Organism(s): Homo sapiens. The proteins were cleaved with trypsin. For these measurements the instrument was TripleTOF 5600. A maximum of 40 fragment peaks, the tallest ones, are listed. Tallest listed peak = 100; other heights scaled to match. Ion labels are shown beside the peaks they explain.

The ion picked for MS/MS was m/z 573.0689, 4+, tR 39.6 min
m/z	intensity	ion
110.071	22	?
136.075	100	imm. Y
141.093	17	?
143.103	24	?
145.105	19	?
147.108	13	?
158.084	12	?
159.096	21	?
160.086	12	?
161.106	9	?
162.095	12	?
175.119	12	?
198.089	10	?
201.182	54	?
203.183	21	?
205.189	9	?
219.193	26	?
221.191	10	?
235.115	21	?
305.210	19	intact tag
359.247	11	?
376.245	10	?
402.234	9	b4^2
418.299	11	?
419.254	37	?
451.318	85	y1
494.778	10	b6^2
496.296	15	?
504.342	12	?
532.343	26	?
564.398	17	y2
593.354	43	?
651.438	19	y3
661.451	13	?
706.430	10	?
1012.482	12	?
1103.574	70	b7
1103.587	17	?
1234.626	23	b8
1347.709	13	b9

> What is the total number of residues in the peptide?
It contains 14 residues.

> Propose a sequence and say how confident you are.
[+304.2054]-RNVEGQDMLYQSLK[+304.2054] [0.99]

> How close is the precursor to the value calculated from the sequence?
Taking 573.0675 as the calculated m/z, the error equals +2.5 ppm.

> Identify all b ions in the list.
b4, b6, b7, b8 and b9.